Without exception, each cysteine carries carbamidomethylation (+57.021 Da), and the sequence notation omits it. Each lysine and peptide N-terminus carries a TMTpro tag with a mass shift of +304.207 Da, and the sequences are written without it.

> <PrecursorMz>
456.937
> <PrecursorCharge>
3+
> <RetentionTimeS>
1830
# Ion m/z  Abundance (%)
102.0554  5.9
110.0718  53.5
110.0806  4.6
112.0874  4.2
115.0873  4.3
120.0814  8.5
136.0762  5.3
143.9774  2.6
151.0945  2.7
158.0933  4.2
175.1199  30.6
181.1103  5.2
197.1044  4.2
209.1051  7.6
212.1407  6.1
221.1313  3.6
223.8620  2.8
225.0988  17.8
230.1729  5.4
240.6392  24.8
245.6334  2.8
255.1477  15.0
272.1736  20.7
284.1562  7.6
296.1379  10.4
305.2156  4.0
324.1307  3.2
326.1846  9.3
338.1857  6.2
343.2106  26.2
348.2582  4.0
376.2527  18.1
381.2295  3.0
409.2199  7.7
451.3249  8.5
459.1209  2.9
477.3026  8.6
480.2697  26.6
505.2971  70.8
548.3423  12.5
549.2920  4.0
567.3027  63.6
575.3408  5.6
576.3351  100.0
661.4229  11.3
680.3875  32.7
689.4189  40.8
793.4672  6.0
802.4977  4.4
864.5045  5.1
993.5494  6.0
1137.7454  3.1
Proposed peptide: AEALLSHAPR (confidence 99%)
Elemental formula: C54[13C]7H102N16[15N]2O17
Bond coverage: 9 of 9
Protein: Cyclin-dependent kinase 16 (Cdk16, Q04735)
Organism: Mus musculus
Precursor neutral mass: 1367.789 Da
Fragment matches: immonium E = 102.0554, immonium H = 110.0718, immonium R-NH3 = 112.0874, y1-NH3 = 158.0933, y1 = 175.1199, internal HA-CO = 181.1103, internal SH-CO = 197.1044, internal HA = 209.1051, internal SH = 225.0988, y4²⁺ = 240.6392, y2-NH3 = 255.1477, y2 = 272.1736, y5²⁺ = 284.1562, internal SHA = 296.1379, cleaved tag = 305.2156, y3-NH3 = 326.1846, internal LSH = 338.1857, y3 = 343.2106, a1 = 348.2582, b1 = 376.2527, internal LSHA = 409.2199, a2 = 477.3026, y4 = 480.2697, b2 = 505.2971, a3 = 548.3423, y5-H2O = 549.2920, y5 = 567.3027, b3 = 576.3351, a4 = 661.4229, y6 = 680.3875, b4 = 689.4189, y7 = 793.4672, b5 = 802.4977, y8 = 864.5045, y9 = 993.5494

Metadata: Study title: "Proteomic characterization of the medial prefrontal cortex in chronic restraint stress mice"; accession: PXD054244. The sample comes from Mus musculus. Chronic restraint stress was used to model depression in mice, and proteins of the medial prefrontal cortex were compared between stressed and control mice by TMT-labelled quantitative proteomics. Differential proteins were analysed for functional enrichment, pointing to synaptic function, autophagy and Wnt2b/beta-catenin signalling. The sample: material: medial prefrontal cortex. Peptides were produced with trypsin as the protease. Note that the instrument was Orbitrap Fusion Lumos.